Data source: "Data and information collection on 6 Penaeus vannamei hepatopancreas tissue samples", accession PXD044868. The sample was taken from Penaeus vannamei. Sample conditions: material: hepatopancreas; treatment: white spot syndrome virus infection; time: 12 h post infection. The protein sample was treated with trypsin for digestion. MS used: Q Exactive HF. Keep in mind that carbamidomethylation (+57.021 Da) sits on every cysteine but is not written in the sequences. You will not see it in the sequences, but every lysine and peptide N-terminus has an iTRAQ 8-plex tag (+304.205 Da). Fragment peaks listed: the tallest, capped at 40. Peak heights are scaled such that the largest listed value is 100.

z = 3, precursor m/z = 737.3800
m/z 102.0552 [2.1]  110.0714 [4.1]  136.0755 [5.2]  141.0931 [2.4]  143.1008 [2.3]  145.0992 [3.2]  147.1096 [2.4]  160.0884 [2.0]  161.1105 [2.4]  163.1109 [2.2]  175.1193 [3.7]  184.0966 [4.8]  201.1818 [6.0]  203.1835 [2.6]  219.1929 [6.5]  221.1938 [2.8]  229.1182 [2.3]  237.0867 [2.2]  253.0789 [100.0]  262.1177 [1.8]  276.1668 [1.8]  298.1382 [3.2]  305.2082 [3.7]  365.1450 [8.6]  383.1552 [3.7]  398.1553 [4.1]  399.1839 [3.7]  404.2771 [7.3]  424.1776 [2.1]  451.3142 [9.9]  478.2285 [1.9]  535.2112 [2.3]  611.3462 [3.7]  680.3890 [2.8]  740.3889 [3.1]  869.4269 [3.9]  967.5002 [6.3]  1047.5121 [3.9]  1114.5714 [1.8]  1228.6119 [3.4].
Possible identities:
  VFETGEFNIEECK [99%]
Modifications: only the fixed ones | Backbone bonds with an ion: 9 of 12 | Precursor neutral mass: 2209.118 Da | Residues whose order the peaks leave open: F2-E3, T4-E6
Fragment assignments: y1 (451.3142), b1 (404.2771), b6 (967.5002), y4 (869.4269), y2 (611.3462), b8 (1228.6119), y3 (740.3889), b3 (680.3890), E immonium (102.0552), b7 (1114.5714)